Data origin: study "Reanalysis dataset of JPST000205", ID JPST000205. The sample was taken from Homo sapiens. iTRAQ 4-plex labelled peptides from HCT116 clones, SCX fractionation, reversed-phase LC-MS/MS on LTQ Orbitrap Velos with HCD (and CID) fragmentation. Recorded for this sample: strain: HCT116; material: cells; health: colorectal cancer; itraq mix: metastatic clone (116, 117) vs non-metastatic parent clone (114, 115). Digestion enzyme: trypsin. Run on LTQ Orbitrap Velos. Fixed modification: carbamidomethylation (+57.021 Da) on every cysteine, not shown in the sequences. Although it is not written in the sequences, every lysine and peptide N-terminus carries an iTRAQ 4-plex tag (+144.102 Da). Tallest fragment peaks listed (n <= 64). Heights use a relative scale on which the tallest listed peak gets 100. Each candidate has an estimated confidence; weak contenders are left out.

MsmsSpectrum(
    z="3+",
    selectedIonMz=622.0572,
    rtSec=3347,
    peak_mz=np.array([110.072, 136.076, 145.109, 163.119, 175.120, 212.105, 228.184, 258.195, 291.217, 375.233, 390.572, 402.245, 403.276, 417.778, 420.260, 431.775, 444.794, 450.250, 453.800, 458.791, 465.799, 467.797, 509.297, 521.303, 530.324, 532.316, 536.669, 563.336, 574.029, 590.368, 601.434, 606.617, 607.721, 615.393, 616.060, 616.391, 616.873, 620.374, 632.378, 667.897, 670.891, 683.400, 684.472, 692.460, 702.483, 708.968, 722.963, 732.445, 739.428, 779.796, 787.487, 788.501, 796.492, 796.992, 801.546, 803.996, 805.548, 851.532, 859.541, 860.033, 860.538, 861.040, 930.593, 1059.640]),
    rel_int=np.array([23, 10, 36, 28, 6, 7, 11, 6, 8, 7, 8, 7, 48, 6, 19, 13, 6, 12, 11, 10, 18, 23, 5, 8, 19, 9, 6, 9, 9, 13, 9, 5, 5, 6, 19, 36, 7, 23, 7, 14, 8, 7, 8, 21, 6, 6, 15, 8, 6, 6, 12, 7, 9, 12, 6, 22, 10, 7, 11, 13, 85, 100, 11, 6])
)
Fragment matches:
y1 +K	291.22
y2 +E	420.26
y3 +K	692.46
y4 +L	805.55
y4++	403.28
y5++ +E	467.80
y6++ +E	532.32
y8++ +TV	632.38
y9++ +A	667.90
y10++ +K	804.00
b1 +I	258.20
b3 +KA	601.43
b4 +T	702.48
b5 +V	801.55
b6 +E	930.59
b6++	465.80
b7 +E	1059.64
b7++	530.32
b9++ +LK	722.96
b10++ +E	787.49
y5-H2O++	458.79
b4-H2O	684.47
precursor-H2O+++	616.06
precursor-NH3+++	616.39
intact tag	145.11
Leading candidate: IKATVEELKEK
ID confidence: very high, 99%
Also possible: none
Molecular formula: C73[13C]12H150N18[15N]4O23 | Calculated mass: 1863.1528 Da | Explained intensity: 42% | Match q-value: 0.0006 | Order taken from the database: none